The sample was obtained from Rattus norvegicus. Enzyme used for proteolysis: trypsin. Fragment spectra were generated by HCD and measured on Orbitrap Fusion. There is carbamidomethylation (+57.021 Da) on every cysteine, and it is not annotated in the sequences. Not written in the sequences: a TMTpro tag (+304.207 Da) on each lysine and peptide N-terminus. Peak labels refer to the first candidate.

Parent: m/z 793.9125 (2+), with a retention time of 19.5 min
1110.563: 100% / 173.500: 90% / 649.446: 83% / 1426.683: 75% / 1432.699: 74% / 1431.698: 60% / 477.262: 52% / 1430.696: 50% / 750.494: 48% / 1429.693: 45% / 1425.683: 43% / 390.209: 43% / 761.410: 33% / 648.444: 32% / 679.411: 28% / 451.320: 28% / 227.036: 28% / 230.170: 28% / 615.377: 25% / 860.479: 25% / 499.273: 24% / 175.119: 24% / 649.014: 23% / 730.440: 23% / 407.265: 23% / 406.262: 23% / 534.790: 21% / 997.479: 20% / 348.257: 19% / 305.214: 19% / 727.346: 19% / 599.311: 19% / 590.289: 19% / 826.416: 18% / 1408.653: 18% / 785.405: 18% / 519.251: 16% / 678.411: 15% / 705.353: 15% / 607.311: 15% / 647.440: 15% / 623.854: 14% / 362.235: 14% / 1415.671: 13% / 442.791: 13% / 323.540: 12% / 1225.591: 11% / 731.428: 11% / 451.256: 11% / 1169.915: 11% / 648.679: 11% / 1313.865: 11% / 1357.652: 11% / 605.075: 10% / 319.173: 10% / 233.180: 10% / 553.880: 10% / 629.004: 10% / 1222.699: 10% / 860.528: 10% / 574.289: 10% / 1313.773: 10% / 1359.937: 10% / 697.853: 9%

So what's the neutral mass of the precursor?
1585.810 Da = 2 × (m/z − 1.00728).

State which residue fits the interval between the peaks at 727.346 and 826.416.
The two peaks differ by 99.070; this matches valine (V), residue mass 99.068.

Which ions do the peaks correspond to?
1110.563 -> y_11 | 477.262 -> b_2 | 390.209 -> y_4 | 761.410 -> b_5 | 860.479 -> b_6 | 499.273 -> b_7++ | 175.119 -> y_1 | 534.790 -> b_8++ | 997.479 -> y_10 | 305.214 -> intact tag | 727.346 -> y_7 | 599.311 -> b_9++ | 590.289 -> y_6 | 826.416 -> y_8 | 785.405 -> precursor-NH3++ | 519.251 -> y_5 | 362.235 -> b_1 | 1225.591 -> y_12 | 319.173 -> y_3 | 697.853 -> b_12-H2O++

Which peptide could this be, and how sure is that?
GDLGNVHAEASGR
Certainty: firm